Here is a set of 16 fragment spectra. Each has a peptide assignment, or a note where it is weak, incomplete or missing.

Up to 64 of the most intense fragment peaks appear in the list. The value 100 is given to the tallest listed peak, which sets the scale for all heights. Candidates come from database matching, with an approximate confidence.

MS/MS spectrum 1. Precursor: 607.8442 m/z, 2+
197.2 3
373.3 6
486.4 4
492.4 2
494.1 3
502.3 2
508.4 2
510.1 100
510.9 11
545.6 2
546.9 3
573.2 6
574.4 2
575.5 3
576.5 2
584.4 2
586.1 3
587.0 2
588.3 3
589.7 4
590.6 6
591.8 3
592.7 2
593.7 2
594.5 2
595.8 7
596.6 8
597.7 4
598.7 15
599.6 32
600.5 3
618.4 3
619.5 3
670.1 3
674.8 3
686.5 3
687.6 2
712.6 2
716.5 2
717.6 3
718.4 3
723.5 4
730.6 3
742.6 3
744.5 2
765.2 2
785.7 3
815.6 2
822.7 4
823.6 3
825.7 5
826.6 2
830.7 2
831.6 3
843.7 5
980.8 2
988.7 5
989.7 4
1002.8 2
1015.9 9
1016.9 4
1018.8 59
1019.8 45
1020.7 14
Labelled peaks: -
Suggested sequence: none found

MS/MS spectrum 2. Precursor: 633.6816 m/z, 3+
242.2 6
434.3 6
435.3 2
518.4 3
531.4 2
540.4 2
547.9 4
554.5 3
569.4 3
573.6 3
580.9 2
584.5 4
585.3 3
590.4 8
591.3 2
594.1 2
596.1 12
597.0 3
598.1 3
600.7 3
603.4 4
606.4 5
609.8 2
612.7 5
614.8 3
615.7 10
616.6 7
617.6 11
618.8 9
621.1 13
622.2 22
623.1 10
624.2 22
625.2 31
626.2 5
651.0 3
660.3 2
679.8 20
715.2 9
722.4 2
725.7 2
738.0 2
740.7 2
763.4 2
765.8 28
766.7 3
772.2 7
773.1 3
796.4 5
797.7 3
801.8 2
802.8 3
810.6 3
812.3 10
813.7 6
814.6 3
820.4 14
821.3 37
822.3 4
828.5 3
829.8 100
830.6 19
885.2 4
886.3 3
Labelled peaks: 829.8 -> y16²⁺ | 765.8 -> y15²⁺ | 679.8 -> y13²⁺ | 820.4 -> y16-H2O²⁺ | 596.1 -> y17³⁺ | 812.3 -> b8 | 715.2 -> y14²⁺ | 242.2 -> b2 | 434.3 -> y4 | 651.0 -> y12²⁺ | 531.4 -> y5 | 435.3 -> y4 iso1
Suggested sequence: IQQTAGNVADTLRPSLSK (85%); alternatively anything else (15%)

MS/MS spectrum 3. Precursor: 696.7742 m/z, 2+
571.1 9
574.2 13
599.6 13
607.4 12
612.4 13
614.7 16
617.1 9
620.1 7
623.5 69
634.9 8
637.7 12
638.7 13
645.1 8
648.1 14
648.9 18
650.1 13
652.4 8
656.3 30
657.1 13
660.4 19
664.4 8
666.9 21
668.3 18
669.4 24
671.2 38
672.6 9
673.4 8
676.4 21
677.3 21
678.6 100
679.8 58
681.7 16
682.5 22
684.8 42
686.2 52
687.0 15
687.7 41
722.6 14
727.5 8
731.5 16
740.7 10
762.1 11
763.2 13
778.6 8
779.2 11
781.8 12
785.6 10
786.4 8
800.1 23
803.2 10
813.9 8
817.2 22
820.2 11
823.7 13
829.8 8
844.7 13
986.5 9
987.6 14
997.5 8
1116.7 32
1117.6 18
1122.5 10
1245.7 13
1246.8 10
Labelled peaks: 623.5 -> b13²⁺ | 687.7 -> p-H2O²⁺ | 779.2 -> y6 | 1122.5 -> y11 | 664.4 -> y5
Suggested sequence: KAAGGGDGDEEEEE (45%); alternatively anything else (55%)

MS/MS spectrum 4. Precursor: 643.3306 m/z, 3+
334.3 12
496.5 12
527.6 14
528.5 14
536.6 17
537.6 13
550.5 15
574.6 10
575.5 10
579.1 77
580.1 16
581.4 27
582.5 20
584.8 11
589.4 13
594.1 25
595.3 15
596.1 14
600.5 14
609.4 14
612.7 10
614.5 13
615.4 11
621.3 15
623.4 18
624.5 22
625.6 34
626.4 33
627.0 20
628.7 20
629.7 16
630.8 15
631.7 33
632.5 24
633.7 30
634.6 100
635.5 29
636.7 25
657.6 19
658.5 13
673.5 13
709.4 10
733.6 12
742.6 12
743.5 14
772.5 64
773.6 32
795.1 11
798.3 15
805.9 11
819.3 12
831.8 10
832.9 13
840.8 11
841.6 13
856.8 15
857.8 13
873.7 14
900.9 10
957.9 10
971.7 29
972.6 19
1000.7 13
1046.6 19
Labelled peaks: -
Suggested sequence: not identified

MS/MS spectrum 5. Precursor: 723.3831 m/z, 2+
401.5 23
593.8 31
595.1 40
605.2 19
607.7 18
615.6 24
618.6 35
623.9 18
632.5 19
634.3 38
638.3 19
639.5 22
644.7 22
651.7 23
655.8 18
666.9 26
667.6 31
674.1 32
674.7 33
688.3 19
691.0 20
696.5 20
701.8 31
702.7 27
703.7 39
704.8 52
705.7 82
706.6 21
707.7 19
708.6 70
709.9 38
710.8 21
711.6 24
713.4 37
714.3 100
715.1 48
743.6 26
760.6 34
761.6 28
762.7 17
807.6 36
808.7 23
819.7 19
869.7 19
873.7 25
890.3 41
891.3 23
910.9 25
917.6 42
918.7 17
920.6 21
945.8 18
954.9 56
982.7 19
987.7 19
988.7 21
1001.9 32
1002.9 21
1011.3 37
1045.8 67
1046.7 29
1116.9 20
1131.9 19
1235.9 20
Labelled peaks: 714.3 -> p-H2O²⁺ | 708.6 -> y6 | 807.6 -> y7 | 674.1 -> y12²⁺ | 808.7 -> y7 iso1 | 920.6 -> y8
Suggested sequence: VPAEELVGSIEFR (30%); alternatively anything else (70%)

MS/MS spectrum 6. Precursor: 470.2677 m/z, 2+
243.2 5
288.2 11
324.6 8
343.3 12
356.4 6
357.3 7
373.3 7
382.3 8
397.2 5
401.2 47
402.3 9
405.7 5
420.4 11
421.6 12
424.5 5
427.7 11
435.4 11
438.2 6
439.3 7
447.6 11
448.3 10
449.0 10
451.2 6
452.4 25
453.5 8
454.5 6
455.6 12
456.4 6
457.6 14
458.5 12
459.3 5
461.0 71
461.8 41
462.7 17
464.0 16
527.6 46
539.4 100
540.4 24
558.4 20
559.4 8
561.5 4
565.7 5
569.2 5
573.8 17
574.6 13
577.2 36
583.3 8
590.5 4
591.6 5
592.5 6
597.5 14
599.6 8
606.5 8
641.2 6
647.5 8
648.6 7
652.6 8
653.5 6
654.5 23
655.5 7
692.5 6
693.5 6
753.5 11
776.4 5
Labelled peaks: -
Suggested sequence: not identified

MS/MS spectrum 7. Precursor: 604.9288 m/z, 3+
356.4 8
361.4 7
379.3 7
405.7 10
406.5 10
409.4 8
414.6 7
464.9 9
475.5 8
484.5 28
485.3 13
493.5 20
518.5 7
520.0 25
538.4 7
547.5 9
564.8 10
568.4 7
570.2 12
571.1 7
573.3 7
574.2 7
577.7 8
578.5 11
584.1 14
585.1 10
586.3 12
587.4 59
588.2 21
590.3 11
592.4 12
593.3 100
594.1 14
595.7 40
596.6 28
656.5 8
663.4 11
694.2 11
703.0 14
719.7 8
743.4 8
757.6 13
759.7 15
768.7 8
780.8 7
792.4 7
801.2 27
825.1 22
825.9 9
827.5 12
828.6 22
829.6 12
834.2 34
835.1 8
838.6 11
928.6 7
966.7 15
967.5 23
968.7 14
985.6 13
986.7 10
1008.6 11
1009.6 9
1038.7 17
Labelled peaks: -
Suggested sequence: no reliable match

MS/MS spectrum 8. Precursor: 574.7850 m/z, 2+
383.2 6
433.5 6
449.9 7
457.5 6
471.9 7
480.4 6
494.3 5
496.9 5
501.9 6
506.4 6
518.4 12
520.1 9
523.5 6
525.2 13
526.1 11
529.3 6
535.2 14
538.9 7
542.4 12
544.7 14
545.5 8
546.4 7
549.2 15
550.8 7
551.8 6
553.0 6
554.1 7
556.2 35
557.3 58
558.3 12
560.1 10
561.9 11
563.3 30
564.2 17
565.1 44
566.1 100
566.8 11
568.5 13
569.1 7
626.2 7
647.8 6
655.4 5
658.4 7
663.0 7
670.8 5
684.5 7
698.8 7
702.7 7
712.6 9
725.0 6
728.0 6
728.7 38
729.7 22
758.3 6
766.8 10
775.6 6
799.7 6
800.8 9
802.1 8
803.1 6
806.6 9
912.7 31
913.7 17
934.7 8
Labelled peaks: 566.1 -> p-H2O²⁺ | 912.7 -> y7 | 913.7 -> y7 iso1 | 383.2 -> y3
Suggested sequence: HVIDWDAHR (30%); alternatively anything else (70%)

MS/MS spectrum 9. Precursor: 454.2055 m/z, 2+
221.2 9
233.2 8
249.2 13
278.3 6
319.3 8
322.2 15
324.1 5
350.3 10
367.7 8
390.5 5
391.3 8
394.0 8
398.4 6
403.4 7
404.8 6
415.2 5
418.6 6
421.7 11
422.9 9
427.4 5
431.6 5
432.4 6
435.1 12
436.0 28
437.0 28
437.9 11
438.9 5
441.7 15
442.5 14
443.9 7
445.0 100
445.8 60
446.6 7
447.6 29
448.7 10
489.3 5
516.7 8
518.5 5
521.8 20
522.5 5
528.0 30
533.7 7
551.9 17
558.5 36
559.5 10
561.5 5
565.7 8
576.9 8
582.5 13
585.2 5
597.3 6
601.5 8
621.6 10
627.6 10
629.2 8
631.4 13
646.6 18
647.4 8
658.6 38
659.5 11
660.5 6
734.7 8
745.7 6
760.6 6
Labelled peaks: -
Suggested sequence: not identified

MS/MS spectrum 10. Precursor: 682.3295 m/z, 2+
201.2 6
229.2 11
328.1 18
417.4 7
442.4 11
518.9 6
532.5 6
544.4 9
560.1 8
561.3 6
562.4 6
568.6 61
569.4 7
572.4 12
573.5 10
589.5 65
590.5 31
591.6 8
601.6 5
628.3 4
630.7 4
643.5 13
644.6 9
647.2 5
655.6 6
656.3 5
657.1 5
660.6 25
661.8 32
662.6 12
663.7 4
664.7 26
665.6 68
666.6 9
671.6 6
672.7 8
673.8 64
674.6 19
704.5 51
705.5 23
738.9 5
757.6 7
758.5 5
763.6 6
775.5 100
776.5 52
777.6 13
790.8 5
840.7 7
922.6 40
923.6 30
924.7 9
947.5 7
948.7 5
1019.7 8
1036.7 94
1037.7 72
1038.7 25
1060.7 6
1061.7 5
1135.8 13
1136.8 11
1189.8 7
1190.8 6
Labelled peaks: -
Suggested sequence: none found

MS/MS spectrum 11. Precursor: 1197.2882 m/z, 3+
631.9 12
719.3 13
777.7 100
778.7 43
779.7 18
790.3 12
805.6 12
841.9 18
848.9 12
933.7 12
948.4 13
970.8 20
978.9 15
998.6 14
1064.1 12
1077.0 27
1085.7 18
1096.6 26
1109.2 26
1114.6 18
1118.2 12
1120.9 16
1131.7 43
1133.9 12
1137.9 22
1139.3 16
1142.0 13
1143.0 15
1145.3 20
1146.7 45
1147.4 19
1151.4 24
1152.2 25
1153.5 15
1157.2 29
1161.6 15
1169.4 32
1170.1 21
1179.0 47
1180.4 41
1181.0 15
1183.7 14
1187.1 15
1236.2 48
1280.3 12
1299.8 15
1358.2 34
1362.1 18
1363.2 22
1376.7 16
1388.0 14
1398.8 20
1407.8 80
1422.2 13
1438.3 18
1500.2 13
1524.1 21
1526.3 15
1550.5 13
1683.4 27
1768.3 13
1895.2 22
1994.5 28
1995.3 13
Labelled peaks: 777.7 -> y6 | 778.7 -> y6 iso1 | 1358.2 -> b27²⁺ | 1895.2 -> b19 | 1376.7 -> y12 | 948.4 -> b19²⁺ | 933.7 -> y8 | 848.9 -> y15²⁺ | 805.6 -> b8-H2O
Suggested sequence: SGIYTGPFADAVTTTSLLVVGYDTLNGVPYWIAK (50%); alternatively anything else (50%)

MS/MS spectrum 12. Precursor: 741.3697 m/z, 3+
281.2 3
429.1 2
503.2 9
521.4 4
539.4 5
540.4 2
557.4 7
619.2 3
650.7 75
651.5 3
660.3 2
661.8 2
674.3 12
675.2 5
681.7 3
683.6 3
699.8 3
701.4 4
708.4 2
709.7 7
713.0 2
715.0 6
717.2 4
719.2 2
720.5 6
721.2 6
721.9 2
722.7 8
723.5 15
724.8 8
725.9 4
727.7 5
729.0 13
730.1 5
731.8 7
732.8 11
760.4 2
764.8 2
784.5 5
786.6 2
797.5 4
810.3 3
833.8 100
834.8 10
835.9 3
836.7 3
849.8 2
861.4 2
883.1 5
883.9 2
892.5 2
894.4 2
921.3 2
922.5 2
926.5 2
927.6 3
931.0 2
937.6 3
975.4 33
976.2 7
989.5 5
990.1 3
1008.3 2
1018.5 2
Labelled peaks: -
Suggested sequence: unassigned

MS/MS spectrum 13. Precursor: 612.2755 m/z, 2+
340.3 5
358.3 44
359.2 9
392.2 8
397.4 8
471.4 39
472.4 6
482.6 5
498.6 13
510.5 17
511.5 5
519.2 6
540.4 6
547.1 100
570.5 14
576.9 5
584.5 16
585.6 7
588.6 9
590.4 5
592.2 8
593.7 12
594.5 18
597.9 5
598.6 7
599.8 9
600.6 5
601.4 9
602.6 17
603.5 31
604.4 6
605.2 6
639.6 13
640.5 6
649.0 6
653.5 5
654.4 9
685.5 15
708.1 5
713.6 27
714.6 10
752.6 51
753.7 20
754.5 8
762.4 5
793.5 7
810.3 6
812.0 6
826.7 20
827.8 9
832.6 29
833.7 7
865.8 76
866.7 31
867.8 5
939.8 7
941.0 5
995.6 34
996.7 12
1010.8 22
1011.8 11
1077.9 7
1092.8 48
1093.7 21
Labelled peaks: 547.1 -> y8²⁺ | 1092.8 -> y8 | 995.6 -> y7 | 603.5 -> p-H2O²⁺ | 832.6 -> y6 | 1093.7 -> y8 iso1 | 685.5 -> y5 | 570.5 -> y4 | 498.6 -> y7²⁺ | 996.7 -> y7 iso1 | 654.4 -> b5 | 392.2 -> b3 | 833.7 -> y6 iso1
Suggested sequence: MPYFDFFEK (75%); alternatively anything else (25%)

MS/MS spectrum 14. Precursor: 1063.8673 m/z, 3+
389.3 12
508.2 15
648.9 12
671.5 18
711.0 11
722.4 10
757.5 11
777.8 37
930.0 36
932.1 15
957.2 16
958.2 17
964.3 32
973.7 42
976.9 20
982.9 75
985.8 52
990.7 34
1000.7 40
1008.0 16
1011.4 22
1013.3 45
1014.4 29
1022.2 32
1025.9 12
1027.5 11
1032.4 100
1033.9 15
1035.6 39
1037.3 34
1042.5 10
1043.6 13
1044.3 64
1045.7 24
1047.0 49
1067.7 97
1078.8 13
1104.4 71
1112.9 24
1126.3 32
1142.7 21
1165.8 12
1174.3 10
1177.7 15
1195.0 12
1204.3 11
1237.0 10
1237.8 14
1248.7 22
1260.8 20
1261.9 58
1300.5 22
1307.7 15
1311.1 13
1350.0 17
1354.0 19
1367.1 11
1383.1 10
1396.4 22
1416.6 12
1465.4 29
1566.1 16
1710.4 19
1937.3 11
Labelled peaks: -
Suggested sequence: no confident match

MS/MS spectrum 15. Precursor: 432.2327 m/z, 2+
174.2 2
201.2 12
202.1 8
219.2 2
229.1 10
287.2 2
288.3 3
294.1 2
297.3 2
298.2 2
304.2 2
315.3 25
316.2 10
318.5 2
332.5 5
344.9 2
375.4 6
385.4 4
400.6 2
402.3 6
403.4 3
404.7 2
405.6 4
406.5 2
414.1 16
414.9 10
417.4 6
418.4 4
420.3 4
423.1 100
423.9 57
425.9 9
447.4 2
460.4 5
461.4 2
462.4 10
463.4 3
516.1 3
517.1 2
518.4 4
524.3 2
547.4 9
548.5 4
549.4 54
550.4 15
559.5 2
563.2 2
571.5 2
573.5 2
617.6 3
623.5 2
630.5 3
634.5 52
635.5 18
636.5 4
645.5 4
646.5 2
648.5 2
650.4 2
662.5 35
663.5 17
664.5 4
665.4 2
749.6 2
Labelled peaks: 423.1 -> p-H2O²⁺ | 549.4 -> y5 | 315.3 -> b3 | 550.4 -> y5 iso1 | 201.2 -> b2 | 462.4 -> y4 | 402.3 -> b4 | 375.4 -> y3 | 385.4 -> b4-NH3 | 645.5 -> y6-H2O | 463.4 -> y4 iso1 | 288.3 -> y2 | 297.3 -> b3-H2O | 287.2 -> a3
Suggested sequence: ISNSSSLR (70%); alternatively anything else (30%)

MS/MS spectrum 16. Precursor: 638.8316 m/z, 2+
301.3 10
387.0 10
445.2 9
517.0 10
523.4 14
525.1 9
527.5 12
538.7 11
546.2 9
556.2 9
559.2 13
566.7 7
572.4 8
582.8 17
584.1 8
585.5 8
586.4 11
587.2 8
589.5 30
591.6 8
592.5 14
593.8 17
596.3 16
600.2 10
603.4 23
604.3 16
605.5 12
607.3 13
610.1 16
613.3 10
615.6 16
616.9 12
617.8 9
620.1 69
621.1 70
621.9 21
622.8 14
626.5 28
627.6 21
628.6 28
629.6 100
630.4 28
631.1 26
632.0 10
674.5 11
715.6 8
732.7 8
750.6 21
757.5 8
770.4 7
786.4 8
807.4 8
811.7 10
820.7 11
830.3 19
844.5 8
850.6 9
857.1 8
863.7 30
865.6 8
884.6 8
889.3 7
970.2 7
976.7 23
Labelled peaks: 629.6 -> p-H2O²⁺ | 863.7 -> y7 | 976.7 -> y8 | 750.6 -> y6 | 527.5 -> b5 | 301.3 -> b3
Suggested sequence: GSRLLEDVEMK (40%); alternatively anything else (60%)

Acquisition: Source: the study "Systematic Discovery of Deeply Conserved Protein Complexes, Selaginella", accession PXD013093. Organism(s): Selaginella moellendorffii. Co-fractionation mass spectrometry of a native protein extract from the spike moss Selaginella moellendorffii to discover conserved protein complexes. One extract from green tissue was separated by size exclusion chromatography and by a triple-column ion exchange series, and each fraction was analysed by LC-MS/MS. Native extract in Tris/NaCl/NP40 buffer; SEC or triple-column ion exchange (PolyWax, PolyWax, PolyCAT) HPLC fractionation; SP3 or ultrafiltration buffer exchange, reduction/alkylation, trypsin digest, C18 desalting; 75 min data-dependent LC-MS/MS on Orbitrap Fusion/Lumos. Enzymatic digestion was performed using trypsin. Spectrometer: Orbitrap Fusion Lumos. Fragment tolerance: 0.5 m/z.